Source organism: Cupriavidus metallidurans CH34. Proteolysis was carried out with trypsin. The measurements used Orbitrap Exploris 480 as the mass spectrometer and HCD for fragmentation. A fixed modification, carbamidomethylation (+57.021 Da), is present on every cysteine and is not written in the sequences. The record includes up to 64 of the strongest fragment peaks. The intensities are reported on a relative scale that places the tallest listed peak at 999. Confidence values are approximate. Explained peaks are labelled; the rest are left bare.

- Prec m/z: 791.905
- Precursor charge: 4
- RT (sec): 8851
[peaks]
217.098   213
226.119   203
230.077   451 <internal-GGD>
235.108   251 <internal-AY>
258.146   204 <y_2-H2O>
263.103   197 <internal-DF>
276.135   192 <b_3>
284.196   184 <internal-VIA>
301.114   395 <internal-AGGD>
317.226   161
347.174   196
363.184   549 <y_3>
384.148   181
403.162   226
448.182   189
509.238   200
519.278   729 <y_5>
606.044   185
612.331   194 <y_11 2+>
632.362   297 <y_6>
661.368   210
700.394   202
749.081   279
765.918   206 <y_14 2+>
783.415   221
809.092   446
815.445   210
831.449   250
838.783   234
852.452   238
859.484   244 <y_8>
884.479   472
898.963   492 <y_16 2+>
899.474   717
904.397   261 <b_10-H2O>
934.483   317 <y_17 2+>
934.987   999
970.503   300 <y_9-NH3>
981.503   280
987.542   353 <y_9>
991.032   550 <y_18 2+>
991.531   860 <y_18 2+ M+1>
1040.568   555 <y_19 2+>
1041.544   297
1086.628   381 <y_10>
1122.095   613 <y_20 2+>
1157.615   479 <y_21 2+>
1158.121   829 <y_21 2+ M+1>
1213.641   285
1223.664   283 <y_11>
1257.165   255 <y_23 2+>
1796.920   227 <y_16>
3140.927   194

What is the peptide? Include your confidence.
  FGAGGDFAQAYVIAHEIGHHVQNLLGVSEK, very high, 99%

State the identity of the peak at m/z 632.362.
Assignment for m/z 632.362: y_6, i.e. the last 6 residues (LGVSEK), charge 1+.